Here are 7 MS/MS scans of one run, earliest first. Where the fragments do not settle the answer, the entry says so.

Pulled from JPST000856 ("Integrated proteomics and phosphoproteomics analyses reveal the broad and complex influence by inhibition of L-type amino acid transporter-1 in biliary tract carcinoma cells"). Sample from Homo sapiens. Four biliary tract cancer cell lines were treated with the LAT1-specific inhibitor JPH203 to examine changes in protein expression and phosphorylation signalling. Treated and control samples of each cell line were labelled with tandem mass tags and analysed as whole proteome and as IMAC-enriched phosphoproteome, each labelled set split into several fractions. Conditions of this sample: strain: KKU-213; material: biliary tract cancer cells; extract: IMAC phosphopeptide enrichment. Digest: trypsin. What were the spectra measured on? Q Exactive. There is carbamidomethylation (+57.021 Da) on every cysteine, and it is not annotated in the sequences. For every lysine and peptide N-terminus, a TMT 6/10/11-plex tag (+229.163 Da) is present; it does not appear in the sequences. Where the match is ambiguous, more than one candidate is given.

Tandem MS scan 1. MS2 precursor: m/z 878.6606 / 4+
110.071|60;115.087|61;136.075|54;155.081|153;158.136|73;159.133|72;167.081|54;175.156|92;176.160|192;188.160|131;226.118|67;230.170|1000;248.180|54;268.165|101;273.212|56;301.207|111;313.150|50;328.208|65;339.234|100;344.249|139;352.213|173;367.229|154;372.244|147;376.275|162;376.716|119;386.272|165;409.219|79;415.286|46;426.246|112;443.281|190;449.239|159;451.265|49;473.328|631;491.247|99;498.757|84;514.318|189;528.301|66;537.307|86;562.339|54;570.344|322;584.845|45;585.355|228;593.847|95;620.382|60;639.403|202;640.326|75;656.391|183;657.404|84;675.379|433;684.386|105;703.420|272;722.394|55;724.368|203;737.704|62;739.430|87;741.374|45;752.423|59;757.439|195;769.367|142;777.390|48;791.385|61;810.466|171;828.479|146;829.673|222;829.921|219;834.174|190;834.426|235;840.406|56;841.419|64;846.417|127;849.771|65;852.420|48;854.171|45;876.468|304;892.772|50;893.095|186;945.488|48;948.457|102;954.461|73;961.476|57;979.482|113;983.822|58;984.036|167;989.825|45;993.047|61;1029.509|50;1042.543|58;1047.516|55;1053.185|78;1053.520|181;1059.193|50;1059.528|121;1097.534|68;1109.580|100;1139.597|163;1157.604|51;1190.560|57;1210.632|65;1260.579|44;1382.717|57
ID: HGSEEARPQSCLVGSATGRPGGEGS(+79.97)PS(+79.97)PK at M+1
Certainty: moderate
Other possibilities: HGSEEARPQSCLVGSAT(+79.97)GRPGGEGSPS(+79.97)PK at M+1 (very weak); HGSEEARPQSCLVGSAT(+79.97)GRPGGEGS(+79.97)PSPK at M+1 (very weak)
The peaks do not settle the modification site.
Precursor neutral mass: 3510.613 Da (M+1 peak)
Explained peaks under the best match:
  110.071 imm(H)
  230.170 tag ion
  339.234 a1+
  367.229 b1+
  376.275 y1+
  473.328 y2+
  498.757 b7++
  639.403 y4-H3PO4+
  640.326 b4+
  741.374 a5+
  769.367 b5+
  791.385 b12++
  840.406 b6+
  948.457 b16++
  979.482 b7-NH3+

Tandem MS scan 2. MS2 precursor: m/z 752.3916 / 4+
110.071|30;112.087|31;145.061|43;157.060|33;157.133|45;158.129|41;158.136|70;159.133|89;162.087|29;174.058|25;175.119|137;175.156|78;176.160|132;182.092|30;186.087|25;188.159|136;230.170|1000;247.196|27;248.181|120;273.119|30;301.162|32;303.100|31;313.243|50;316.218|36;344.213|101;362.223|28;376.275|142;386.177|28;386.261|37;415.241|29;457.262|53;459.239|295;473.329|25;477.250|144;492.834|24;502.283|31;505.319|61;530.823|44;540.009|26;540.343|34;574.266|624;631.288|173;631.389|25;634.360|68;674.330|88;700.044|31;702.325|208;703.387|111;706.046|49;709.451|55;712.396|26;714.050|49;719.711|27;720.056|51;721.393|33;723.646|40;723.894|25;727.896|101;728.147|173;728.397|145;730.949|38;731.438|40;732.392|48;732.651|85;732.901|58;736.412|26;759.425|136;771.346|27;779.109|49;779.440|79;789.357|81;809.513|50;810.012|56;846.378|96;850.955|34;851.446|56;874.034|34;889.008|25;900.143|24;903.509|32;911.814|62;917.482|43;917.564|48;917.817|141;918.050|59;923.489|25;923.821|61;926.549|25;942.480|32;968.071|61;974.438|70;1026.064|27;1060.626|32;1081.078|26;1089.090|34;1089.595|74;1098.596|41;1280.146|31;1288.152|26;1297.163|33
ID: NDN(+0.98)GASGQT(+79.97)SESIKKSEEK
Certainty: strong
Other possibilities: none
Precursor neutral mass: 3005.537 Da
Residues the ladder does not order: S10-K15
Explained peaks:
  230.170 tag ion
  273.119 internal-SGQ
  316.218 a1+
  344.213 b1+
  376.275 y1+
  459.239 b2+
  505.319 y2+
  530.823 y5-H2O++
  574.266 b3+
  631.288 b4+
  634.360 y3+
  674.330 a5+
  702.325 b5+
  703.387 y4-H2O+
  709.451 y6-H2O++
  721.393 y4+
  727.896 parent-H3PO4++++
  728.147 parent-H3PO4++++ 13C
  728.397 parent-H3PO4++++ 13C2
  771.346 b6-H2O+
  789.357 b6+
  809.513 y8-H2O++
  810.012 y8-H2O++ 13C
  846.378 b7+
  874.034 y9-H2O++
  926.549 y10++
  968.071 y11-H3PO4++
  974.438 b8+
  1081.078 y12++

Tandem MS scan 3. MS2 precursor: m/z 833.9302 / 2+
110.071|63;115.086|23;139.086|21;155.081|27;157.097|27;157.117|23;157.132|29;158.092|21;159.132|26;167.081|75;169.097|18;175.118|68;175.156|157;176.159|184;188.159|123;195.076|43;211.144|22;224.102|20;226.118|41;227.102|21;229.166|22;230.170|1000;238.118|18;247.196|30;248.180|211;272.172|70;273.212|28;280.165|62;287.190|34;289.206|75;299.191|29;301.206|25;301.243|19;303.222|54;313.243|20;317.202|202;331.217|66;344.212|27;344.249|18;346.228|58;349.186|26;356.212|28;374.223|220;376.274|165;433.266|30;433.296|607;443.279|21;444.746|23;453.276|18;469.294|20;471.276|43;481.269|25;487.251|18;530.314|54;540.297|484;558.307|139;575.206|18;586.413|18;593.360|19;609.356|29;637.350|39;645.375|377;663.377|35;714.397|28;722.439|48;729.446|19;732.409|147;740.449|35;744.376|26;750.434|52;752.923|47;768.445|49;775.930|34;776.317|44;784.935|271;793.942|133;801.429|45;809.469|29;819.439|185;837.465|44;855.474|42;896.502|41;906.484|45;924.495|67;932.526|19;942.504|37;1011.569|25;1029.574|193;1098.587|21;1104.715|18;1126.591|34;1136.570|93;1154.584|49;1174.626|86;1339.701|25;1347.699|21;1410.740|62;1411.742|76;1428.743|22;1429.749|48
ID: SGPSPLSS(+79.97)PN(+0.98)GK
Certainty: strong
Other possibilities: none
Precursor neutral mass: 1665.846 Da
Residues the ladder does not order: P5-L6, P9-N10
Explained peaks:
  155.081 internal-GP
  211.144 internal-PL
  230.170 tag ion
  289.206 a1+
  317.202 b1+
  346.228 a2+
  356.212 b2-H2O+
  374.223 b2+
  376.274 y1+
  433.296 y2+
  443.279 a3+
  471.276 b3+
  530.314 y3-H2O+
  540.297 b4-H2O+
  558.307 b4+
  637.350 b5-H2O+
  645.375 y4+
  714.397 y5-H3PO4+
  740.449 a6+
  750.434 b6-H2O+
  768.445 b6+
  784.935 parent-H3PO4++
  801.429 y6-H3PO4+
  837.465 b7-H2O+
  855.474 b7+
  924.495 b8-H3PO4+
  1011.569 y8-H3PO4+
  1098.587 y9-H3PO4+
  1136.570 b10-H3PO4+

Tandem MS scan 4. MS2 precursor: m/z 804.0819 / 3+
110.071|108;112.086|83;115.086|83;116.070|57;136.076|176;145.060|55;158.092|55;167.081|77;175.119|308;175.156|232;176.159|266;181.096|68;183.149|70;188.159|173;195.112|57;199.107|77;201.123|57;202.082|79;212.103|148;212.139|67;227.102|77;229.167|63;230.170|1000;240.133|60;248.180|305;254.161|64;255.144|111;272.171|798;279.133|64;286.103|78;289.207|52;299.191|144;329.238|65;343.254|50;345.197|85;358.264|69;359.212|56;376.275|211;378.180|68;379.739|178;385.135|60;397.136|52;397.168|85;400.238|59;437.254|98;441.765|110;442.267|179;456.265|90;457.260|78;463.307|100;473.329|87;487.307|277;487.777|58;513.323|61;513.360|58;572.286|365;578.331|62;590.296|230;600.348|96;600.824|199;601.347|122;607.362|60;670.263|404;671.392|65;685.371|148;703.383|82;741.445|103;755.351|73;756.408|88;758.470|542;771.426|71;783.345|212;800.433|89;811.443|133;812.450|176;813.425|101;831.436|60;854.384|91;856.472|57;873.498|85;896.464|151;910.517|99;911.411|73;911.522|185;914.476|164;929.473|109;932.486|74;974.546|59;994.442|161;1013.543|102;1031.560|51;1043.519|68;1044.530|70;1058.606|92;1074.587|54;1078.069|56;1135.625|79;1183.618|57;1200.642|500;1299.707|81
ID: S(+79.97)TGDIAGTVVPETNKEPR at M+1
Certainty: strong
Other possibilities: none
Precursor neutral mass: 2409.224 Da (M+1 peak)
Residues the ladder does not order: T2-D4, T8-N14, K15-E16
Explained peaks:
  112.086 imm(R-NH3)
  158.092 y1-NH3+
  175.119 y1+
  230.170 tag ion
  254.161 y2-H2O+
  255.144 y2-NH3+
  272.171 y2+
  379.739 y4++
  397.168 b1+
  400.238 b2-H3PO4+
  457.260 b3-H3PO4+
  572.286 b4-H3PO4+
  601.347 internal-NKE
  670.263 b4+
  685.371 b5-H3PO4+
  741.445 y4-NH3+
  755.351 a5+
  756.408 b6-H3PO4+
  758.470 y4+
  783.345 b5+
  813.425 b7-H3PO4+
  854.384 b6+
  911.411 b7+
  914.476 b8-H3PO4+
  994.442 b8-H2O+
  1013.543 b9-H3PO4+

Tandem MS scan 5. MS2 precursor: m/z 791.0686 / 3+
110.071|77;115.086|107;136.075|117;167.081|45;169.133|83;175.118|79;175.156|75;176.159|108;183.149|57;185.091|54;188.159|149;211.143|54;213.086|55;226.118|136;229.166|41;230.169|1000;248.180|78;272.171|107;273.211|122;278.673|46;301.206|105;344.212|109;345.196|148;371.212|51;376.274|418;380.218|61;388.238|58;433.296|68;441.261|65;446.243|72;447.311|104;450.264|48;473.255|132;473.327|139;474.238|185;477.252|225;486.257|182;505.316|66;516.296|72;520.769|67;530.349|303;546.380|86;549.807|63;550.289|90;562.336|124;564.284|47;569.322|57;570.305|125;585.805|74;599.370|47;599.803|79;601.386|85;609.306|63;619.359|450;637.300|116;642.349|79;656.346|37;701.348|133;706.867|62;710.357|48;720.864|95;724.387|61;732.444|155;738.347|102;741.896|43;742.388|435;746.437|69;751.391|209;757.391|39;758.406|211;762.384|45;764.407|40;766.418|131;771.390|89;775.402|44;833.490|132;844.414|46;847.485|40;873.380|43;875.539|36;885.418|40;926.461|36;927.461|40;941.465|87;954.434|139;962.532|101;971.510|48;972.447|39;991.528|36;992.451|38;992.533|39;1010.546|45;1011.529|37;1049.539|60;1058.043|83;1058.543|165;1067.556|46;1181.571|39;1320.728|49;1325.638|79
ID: ASQS(+79.97)RPN(+0.98)SSALETLGGEK
Certainty: strong
Other possibilities: none
Precursor neutral mass: 2370.184 Da
Residues the ladder does not order: S4-L11
Explained peaks:
  230.169 tag ion
  273.211 a1+
  301.206 b1+
  371.212 b5-H3PO4++
  376.274 y1+
  388.238 b2+
  473.255 y7-NH3++
  477.252 b7-H3PO4++
  505.316 y2+
  516.296 b3+
  520.769 b8-H3PO4++
  562.336 y3+
  564.284 b9-H3PO4++
  599.803 b10-H3PO4++
  619.359 y4+
  656.346 b11-H3PO4++
  720.864 b12-H3PO4++
  732.444 y5+
  758.406 parent-H3PO4+++
  771.390 b13-H3PO4++
  833.490 y6+
  962.532 y7+

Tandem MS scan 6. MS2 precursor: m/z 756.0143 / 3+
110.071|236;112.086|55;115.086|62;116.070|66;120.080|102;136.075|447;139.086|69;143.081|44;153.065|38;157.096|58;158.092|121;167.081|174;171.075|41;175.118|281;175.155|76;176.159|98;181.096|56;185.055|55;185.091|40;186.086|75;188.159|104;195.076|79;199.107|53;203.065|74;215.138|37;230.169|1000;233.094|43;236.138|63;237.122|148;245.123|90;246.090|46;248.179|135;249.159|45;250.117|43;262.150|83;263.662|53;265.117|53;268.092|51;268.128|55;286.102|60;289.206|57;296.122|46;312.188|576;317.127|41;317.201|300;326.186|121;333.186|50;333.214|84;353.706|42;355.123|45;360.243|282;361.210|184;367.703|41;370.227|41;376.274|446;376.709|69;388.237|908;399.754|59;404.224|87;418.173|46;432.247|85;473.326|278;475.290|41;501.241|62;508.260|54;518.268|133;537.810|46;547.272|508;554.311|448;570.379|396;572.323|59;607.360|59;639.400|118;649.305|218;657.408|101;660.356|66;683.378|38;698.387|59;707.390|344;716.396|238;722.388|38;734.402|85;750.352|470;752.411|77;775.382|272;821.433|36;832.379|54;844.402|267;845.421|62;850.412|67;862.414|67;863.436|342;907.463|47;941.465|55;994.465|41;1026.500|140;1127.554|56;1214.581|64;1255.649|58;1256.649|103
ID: SAPS(+79.97)PTSNSTYLTMNAASR at M+1
Certainty: strong
Other possibilities: SAPSPT(+79.97)SN(+0.98)STYLTMNAASR (very weak); SAPSPT(+79.97)SNSTYLTMNAASR at M+1 (very weak)
Precursor neutral mass: 2265.021 Da (M+1 peak)
Residues the ladder does not order: P3-N8
Explained peaks under the best match:
  112.086 imm(R-NH3)
  136.075 imm(Y)
  158.092 y1-NH3+
  175.118 y1+
  230.169 tag ion
  245.123 y2-NH3+
  262.150 y2+
  289.206 a1+
  317.127 internal-MNA
  317.201 b1+
  333.186 y3+
  360.243 a2+
  370.227 b2-H2O+
  388.237 b2+
  404.224 y4+
  418.173 internal-TMNA
  501.241 y5-NH3+
  518.268 y5+
  554.311 b4-H3PO4+
  649.305 y6+
  750.352 y7+
  752.411 b6-H3PO4+
  832.379 b6-H2O+
  845.421 y8-H2O+
  863.436 y8+
  1026.500 y9+
  1127.554 y10+
  1214.581 y11+

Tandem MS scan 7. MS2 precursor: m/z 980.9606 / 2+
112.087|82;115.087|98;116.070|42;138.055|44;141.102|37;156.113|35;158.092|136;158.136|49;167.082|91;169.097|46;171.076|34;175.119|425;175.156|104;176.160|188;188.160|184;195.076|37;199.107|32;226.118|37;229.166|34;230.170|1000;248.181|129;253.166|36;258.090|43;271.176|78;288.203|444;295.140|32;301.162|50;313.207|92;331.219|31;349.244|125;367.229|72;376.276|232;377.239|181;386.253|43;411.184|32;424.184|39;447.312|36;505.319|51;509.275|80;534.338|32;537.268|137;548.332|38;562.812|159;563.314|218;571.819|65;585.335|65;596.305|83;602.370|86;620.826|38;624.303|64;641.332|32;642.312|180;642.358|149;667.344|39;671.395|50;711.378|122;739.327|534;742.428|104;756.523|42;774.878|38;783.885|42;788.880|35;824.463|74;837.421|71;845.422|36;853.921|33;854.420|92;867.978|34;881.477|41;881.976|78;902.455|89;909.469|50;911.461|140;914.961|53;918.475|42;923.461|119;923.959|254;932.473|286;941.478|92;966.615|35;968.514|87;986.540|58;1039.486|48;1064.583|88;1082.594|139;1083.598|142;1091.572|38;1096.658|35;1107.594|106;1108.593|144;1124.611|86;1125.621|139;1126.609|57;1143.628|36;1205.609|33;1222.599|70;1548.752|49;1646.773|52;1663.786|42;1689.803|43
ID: FCSN(+0.98)S(+79.97)GRLSGPAELR
Certainty: moderate
Other possibilities: none
Precursor neutral mass: 1959.907 Da
Explained peaks:
  112.087 imm(R-NH3)
  158.092 y1-NH3+
  175.119 y1+
  226.118 internal-GPA
  230.170 tag ion
  271.176 y2-NH3+
  288.203 y2+
  349.244 a1+
  377.239 b1+
  509.275 a2+
  537.268 b2+
  562.812 y11-H3PO4++
  563.314 y11-H3PO4++ 13C
  585.335 y5+
  596.305 a3+
  624.303 b3+
  642.358 y6+
  711.378 y7-H2O+
  739.327 b4+
  824.463 y8-H2O+
  1124.611 y11-H3PO4+
  1222.599 y11+